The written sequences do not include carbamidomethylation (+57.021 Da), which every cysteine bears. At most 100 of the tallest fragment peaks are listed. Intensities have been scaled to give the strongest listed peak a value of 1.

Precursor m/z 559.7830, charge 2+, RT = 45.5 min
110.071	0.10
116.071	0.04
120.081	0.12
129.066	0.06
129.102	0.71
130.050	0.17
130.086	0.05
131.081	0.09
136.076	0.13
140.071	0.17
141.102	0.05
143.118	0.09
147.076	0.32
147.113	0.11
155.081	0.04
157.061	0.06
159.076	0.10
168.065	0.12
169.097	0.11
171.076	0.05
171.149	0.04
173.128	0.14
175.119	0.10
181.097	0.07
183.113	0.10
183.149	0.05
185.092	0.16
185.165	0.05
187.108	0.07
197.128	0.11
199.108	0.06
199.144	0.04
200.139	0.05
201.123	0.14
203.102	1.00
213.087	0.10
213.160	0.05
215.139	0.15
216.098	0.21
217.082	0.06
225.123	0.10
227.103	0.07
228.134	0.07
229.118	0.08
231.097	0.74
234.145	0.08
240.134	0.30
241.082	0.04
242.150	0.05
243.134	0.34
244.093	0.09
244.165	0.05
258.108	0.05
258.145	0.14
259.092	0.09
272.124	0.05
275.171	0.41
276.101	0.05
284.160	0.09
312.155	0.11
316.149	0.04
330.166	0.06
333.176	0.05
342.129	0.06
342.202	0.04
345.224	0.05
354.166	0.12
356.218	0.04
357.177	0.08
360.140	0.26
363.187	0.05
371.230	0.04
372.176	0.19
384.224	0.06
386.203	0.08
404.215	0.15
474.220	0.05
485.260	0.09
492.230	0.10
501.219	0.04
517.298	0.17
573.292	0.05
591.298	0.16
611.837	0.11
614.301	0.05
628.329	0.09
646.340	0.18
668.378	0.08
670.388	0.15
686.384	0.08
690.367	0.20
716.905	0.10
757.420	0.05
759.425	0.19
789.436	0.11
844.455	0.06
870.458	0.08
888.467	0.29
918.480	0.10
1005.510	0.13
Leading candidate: TEELELEKQ
P(correct): 0.50
Lower-ranked matches: TEELEIEKQ, 0.50
The I/L forms fit the peaks equally well.
Observed mass: 1117.551 Da
Ions assigned for the first candidate: 203.102 = a2; 231.097 = b2; 275.171 = y2; 147.076 = y1; 888.467 = y7; 360.140 = b3; 759.425 = y6; 372.176 = int(EEL); 646.340 = y5; 130.050 = y1-17; 517.298 = y4; 404.215 = y3; 258.145 = y2-17; 354.166 = int(EEL-18); 213.087 = b2-18; 485.260 = int(ELEL); 628.329 = y5-18; 870.458 = y7-18; 386.203 = y3-18; 129.066 = y1-18; 342.129 = b3-18; 356.218 = int(LEL); 371.230 = int(LEK); 501.219 = int(EELE)

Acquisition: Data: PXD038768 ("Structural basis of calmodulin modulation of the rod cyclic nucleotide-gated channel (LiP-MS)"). The sample originates from Bos taurus. Experimental condition: material: rod outer segment membranes. Enzyme: trypsin. Spectra were acquired by HCD fragmentation; the instrument was Orbitrap Exploris 480.